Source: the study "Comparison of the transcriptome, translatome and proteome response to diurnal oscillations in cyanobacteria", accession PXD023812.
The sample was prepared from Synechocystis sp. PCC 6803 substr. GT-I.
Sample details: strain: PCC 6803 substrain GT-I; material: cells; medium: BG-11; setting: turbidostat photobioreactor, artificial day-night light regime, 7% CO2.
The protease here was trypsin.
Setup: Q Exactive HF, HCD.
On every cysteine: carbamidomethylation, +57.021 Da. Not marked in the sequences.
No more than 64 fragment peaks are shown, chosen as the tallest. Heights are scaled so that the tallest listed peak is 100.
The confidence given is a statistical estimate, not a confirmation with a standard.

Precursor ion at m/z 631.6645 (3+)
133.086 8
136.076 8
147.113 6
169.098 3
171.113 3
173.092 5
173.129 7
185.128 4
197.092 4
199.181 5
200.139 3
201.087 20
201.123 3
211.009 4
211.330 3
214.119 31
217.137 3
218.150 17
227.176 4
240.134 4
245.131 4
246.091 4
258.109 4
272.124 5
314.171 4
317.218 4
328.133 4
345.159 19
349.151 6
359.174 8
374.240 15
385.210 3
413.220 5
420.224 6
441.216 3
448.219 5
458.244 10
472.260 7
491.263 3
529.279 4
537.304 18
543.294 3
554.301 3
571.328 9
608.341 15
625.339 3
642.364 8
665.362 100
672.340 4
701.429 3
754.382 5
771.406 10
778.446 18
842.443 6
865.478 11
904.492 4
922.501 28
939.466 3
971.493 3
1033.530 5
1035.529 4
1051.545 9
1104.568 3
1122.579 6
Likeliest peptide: VNMLLAEAEGSLGAYGVAK (0.99)
Modified residues: none
Monoisotopic mass: 1891.9713 Da
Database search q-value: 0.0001
Protein match: N-acetyl-gamma-glutamyl-phosphate reductase (argC, P54899)
Location: 194-212
Species: Synechocystis sp.
Order not shown by the fragments: V1-N2
Peak annotations: 665.362 (y7), 214.119 (b2), 922.501 (y10), 201.087 (int AE), 345.159 (b3), 778.446 (y8), 537.304 (y5), 218.150 (y2), 608.341 (y6), 374.240 (y4), 865.478 (y9), 458.244 (b4), 771.406 (b7), 571.328 (b5), 1051.545 (y11), 359.174 (int NML), 642.364 (b6), 136.076 (imm. Y), 472.260 (int NMLL), 349.151 (int GAYG), 147.113 (y1), 1122.579 (y12), 842.443 (b8), 754.382 (b7-NH3), 173.092 (int AE-CO), 199.181 (int LL-CO), 1033.530 (y11-H2O), 272.124 (int AEA), 197.092 (b2-NH3), 185.128 (int LA), 314.171 (int LAE), 227.176 (int LL), 328.133 (b3-NH3), 246.091 (int NM), 258.109 (int AEG), 245.131 (int ML), 317.218 (y3), 904.492 (y10-H2O), 625.339 (b6-NH3), 971.493 (b9), 200.139 (y2-H2O), 217.137 (int ML-CO), 1104.568 (y12-H2O), 441.216 (b4-NH3), 554.301 (b5-NH3), 171.113 (int LG), 201.123 (y2-NH3), 385.210 (int LAEA)